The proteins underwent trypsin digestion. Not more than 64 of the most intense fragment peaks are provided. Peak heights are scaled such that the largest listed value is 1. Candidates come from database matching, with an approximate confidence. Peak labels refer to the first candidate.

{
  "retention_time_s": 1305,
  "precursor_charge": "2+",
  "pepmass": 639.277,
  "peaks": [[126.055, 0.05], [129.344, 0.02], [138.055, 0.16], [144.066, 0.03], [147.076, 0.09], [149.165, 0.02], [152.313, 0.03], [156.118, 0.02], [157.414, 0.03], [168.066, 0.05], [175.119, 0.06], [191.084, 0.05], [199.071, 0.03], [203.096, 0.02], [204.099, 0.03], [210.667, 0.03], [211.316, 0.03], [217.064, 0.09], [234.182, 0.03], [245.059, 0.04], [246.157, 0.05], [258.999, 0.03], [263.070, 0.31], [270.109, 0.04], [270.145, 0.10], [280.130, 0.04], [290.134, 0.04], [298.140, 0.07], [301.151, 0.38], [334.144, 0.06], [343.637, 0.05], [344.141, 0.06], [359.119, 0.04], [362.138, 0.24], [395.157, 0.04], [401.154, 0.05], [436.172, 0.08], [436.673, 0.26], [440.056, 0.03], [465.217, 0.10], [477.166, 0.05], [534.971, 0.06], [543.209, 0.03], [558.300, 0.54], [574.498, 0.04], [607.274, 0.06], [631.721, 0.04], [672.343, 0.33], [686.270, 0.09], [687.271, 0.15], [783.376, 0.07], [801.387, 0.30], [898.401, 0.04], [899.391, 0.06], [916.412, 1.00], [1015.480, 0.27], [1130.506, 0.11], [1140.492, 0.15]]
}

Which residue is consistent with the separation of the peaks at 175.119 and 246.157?
Observed 71.038, residue mass 71.037, matched to alanine (A).

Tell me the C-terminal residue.
R = arginine.

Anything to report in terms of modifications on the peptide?
Yes. Reportable: oxidation on M1.

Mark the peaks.
y1 175.12, b2-CH4SO 199.07, b2-H2O 245.06, y2 246.16, b2 263.07, b3-CH4SO 298.14, a3 334.14, int(DEN) 359.12, b3 362.14, b4 477.17, y5 558.30, parent-CH4SO 2+ 607.27, y6 672.34, y7-H2O 783.38, y7 801.39, y8-H2O 898.40, y8-NH3 899.39, y8 916.41, y9 1015.48, y10 1130.51

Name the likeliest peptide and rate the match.
M(ox)DVDENPNTAR
Assignment confidence: 99%
Runners-up: none found

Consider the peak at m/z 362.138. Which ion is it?
Ion: b3. m/z: 362.138. Corresponds to the first 3 residues (MDV), charge 1+.

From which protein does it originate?
Thioredoxin (trx, A0A2U3S1F3), residues 55 to 65 (shared; other genes: 3).

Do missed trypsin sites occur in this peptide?
No site was missed.